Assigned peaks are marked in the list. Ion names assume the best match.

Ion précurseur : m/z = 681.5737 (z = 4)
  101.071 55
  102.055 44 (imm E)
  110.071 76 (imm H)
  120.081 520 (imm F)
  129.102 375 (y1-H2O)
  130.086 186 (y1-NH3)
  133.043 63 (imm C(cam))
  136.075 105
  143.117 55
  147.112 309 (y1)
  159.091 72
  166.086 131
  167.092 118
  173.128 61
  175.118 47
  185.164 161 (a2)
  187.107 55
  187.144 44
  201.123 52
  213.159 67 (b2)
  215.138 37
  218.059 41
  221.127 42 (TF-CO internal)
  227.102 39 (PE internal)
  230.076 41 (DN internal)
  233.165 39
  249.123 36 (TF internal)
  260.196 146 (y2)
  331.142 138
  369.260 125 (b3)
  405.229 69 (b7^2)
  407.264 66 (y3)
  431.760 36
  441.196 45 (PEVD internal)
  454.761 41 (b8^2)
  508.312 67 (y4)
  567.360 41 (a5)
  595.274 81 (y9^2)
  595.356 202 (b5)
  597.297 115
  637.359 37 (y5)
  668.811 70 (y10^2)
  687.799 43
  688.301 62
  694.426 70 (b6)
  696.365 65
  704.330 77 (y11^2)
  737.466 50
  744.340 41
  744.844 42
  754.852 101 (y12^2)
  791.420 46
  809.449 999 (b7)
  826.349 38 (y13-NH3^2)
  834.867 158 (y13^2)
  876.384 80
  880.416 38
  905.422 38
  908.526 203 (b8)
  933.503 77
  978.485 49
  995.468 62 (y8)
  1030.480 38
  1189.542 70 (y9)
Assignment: LVRPEVDVM(ox)C(cam)TAFH(cam)DNEETFLK
Conf.: 85%
Formula: C118H183N31O39S2
Calculated monoisotopic mass: 2722.2731 Da
Intensity explained: 72%
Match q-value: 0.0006
Protein match: Albumin (ALB, P02768)
Protein positions: 139-160
Species: Homo sapiens
Observed mass: 2722.266 Da
Stretches of unproven order: L1-V2, P4-E5, D15-E17

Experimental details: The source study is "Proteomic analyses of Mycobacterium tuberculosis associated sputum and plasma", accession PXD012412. Species listed for the study: Mycobacterium tuberculosis and Homo sapiens. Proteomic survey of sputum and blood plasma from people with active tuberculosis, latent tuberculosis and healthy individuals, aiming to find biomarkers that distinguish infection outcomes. Proteins digested by filter-aided sample preparation (FASP) with trypsin; shotgun LC-MS/MS on an Ultimate 3000 nano-LC coupled to a Q Exactive mass spectrometer, data-dependent acquisition. Recorded for this sample: extract: FASP tryptic digest. Protein digestion was performed with trypsin. Run on Q Exactive, fragmented with HCD.